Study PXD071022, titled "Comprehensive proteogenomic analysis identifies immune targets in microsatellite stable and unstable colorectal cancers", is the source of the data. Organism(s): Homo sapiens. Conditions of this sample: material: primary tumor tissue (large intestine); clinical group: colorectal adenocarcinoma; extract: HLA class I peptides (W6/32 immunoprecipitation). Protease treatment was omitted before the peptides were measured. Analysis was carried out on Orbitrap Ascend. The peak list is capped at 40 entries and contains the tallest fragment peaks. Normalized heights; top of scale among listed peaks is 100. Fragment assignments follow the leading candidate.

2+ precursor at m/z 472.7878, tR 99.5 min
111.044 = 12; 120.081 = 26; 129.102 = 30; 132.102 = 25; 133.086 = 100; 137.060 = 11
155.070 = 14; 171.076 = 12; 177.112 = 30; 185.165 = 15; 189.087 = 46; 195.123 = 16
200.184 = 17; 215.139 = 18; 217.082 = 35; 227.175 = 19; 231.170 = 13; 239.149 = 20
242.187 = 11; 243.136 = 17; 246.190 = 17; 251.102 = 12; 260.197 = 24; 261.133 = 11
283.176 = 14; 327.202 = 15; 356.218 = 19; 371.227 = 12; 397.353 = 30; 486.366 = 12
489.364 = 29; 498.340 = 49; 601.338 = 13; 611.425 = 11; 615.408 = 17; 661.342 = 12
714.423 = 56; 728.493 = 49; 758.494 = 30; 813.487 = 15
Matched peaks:
- y(1) +L, 132.102
- y(2) +K, 260.197
- y(4) +LL, 486.366
- y(5) +E, 615.408
- y(6) +L, 728.493
- b(2) +SE, 217.082
- y(2)-H2O, 242.187
- a(2), 189.087
- LEL internal, 356.218
Match: SELELLKL
Posterior probability: 0.90
Alternative assignments: TDLELIIK (confidence 0.05)
Another sequence also explains some of the peaks.
Modifications: none
Formula: C43H77N9O14
Monoisotopic mass: 943.5590 Da
Intensity explained: 26%
Backbone bonds with an ion: 5 of 7
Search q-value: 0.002
Protein: Xaa-Arg dipeptidase (PM20D2, Q8IYS1)
Residues: 18-25
Taxon: Homo sapiens
Precursor neutral mass: 943.561 Da
Residues the ladder does not order: S1-E2